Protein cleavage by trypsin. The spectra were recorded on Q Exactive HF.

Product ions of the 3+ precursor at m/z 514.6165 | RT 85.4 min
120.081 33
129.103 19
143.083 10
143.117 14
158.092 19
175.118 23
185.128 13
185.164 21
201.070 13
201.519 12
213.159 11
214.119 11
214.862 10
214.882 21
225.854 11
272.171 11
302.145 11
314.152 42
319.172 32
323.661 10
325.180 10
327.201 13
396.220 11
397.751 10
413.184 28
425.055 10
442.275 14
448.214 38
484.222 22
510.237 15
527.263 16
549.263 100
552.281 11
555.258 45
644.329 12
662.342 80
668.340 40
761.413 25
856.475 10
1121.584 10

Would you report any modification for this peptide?
Yes, the following: N-ethylmaleimide on C1.

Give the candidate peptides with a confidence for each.
C(nem)LAAALIVLTESGR
Confidence in the match: 0.99
Could also be: -

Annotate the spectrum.
143.083 → int(AA)
158.092 → y1-NH3
175.118 → y1
185.128 → int(LA)
185.164 → int(IV-CO)
201.070 → a1
213.159 → int(IV)
214.119 → int(AAA)
302.145 → y3-NH3
314.152 → a2
319.172 → y3
327.201 → int(LAAA)
413.184 → b3
448.214 → y4
484.222 → b4
527.263 → a5
549.263 → y5
555.258 → b5
644.329 → y6-H2O
662.342 → y6
668.340 → b6
761.413 → y7